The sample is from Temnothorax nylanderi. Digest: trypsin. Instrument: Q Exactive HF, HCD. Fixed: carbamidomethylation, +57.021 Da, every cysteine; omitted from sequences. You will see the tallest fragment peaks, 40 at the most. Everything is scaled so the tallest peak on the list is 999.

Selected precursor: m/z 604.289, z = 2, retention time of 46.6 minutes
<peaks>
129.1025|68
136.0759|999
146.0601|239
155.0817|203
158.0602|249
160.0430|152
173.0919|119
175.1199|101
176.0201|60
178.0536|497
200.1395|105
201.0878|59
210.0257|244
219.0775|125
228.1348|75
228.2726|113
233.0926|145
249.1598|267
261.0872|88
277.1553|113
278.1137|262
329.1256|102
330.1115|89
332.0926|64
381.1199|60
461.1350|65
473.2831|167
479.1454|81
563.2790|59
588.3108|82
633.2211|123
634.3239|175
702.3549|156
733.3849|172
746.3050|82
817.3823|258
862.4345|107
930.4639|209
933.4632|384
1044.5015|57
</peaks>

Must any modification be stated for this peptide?
Negative.

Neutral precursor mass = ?
Computed: 1206.563 Da. Method: (m/z − 1.00728) × 2.

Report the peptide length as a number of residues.
10 amino acid residues.

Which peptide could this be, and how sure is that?
YNLDNDANIR - secure, 99%

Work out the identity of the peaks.
| m/z | ion |
|---|---|
| 136.0759 | immonium Y |
| 278.1137 | b2 |
| 817.3823 | y7 |
| 930.4639 | y8 |
| 473.2831 | y4 |
| 702.3549 | y6 |
| 175.1199 | y1 |
| 261.0872 | b2-17 |
| 588.3108 | y5 |
| 1044.5015 | y9 |

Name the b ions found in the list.
b2.